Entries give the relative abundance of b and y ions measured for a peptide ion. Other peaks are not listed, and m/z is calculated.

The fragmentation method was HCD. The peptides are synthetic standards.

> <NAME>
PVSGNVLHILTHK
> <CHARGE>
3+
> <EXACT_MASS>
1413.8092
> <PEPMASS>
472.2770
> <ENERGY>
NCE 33
# Peak m/z	Height [%]	Annotation
147.1128	59	y1
197.1284	59	b2
284.1717	27	y2
341.1819	9	b4
374.7269	19	y6^2+
385.2194	32	y3
402.7218	16	b8^2+
431.2689	9	y7^2+
455.2249	23	b5
459.2638	11	b9^2+
498.3035	29	y4
515.8058	8	b10^2+
554.2933	47	b6
566.3297	18	b11^2+
566.3353	18	y10^2+
609.8513	100	y11^2+
611.3875	37	y5
659.3855	29	y12^2+
667.3774	9	b7
748.4464	51	y6
861.5305	28	y7
917.5203	12	b9

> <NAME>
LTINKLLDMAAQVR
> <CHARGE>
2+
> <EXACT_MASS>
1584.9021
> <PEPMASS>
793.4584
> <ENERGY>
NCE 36
# Peak m/z	Height [%]	Annotation
175.1190	25	y1
215.1390	26	b2
274.1874	2	y2
328.2231	2	b3
402.2459	7	y3
442.2660	3	b4
473.2831	10	y4
544.3202	16	y5
570.3610	7	b5
572.8290	7	y10^2+
629.8505	2	y11^2+
675.3607	67	y6
683.4450	12	b6
790.3876	54	y7
903.4717	100	y8
1016.5557	96	y9
1144.6506	25	y10
1258.6936	20	y11

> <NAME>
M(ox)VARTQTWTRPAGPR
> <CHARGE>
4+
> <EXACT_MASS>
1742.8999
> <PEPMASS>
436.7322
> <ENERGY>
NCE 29
# Peak m/z	Height [%]	Annotation
175.1190	5	y1
247.1111	2	b2
249.1452	2	y5^2+
272.1717	2	y2
329.1932	2	y3
377.7196	12	y7^2+
400.2303	1	y4
424.2266	1	y11^3+
470.7592	20	y8^2+
474.2493	2	b4
476.2603	6	y12^3+
497.2831	8	y5
499.9393	100	y13^3+
521.2831	16	y9^2+
532.9621	31	y14^3+
575.2970	2	b5
585.3123	3	y10^2+
635.8362	4	y11^2+
703.3556	1	b6

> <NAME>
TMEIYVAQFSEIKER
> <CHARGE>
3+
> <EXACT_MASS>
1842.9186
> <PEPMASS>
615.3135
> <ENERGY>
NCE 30
# Peak m/z	Height [%]	Annotation
175.1190	26	y1
233.0954	86	b2
304.1616	12	y2
362.1380	66	b3
432.2565	16	y3
454.7455	7	y7^2+
475.2221	6	b4
518.7747	18	y8^2+
545.3406	14	y4
554.2933	68	y9^2+
603.8275	47	y10^2+
674.3832	19	y5
685.3591	86	y11^2+
741.9012	42	y12^2+
761.4152	63	y6
806.4225	60	y13^2+
908.4836	86	y7
1036.5422	52	y8
1107.5793	100	y9
1206.6477	28	y10
1369.7111	14	y11

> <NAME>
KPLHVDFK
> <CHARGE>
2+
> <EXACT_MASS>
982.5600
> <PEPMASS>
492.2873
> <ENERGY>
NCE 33
# Peak m/z	Height [%]	Annotation
147.1128	41	y1
226.1550	9	b2
294.1812	100	y2
323.1714	3	y5^2+
339.2391	6	b3
345.7003	4	b6^2+
379.7134	2	y6^2+
409.2082	12	y3
428.2398	19	y7^2+
476.2980	5	b4
508.2766	13	y4
575.3664	4	b5
645.3355	25	y5
690.3933	44	b6
758.4196	16	y6
837.4617	11	b7
855.4723	55	y7

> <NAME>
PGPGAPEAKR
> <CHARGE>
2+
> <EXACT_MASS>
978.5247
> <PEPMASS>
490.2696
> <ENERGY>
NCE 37
# Peak m/z	Height [%]	Annotation
155.0815	47	b2
175.1190	47	y1
300.6768	22	y5^2+
413.2325	58	y8^2+
503.2936	18	y4
600.3464	100	y5
671.3835	29	y6
728.4050	55	y7
825.4577	46	y8
882.4792	36	y9

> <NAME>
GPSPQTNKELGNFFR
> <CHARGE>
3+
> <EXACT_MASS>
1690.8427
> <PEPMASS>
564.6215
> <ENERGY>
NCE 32
# Peak m/z	Height [%]	Annotation
155.0815	41	b2
175.1190	8	y1
235.1315	1	y3^2+
242.1135	28	b3
292.1530	1	y4^2+
322.1874	6	y2
339.1663	1	b4
377.2057	2	y6^2+
441.7271	1	y7^2+
467.2249	2	b5
469.2558	11	y3
505.7745	6	y8^2+
526.7722	1	b10^2+
562.7960	4	y9^2+
568.2725	1	b6
583.2987	11	y4
613.3198	21	y10^2+
640.3202	55	y5
677.3491	14	y11^2+
725.8755	100	y12^2+
753.4042	34	y6
759.3728	1	b14^2+
769.3915	59	y13^2+
810.4105	1	b8
817.9179	1	y14^2+
882.4468	20	y7
939.4531	2	b9
1010.5418	6	y8
1052.5371	1	b10
1124.5847	6	y9
1225.6324	12	y10
1353.6909	2	y11

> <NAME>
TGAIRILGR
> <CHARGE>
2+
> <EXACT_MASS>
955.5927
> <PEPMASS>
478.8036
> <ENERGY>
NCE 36
# Peak m/z	Height [%]	Annotation
159.0764	100	b2
175.1190	78	y1
230.1135	84	b3
232.1404	32	y2
250.1530	3	b5^2+
307.7085	4	y5^2+
343.1976	11	b4
345.2245	49	y3
364.2505	12	y6^2+
391.7478	3	b8^2+
399.7690	11	y7^2+
428.2798	21	y8^2+
458.3085	99	y4
499.2987	34	b5
612.3828	19	b6
614.4097	4	y5
725.4669	19	b7
782.4883	55	b8

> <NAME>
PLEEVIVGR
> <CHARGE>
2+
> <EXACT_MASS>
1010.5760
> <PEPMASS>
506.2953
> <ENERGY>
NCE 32
# Peak m/z	Height [%]	Annotation
175.1190	4	y1
211.1441	35	b2
232.1404	6	y2
331.2088	9	y3
340.1867	15	b3
401.2269	1	y7^2+
444.2929	24	y4
457.7689	1	y8^2+
469.2293	12	b4
543.3613	25	y5
568.2977	6	b5
672.4039	35	y6
681.3818	2	b6
780.4502	1	b7
801.4465	100	y7
914.5306	42	y8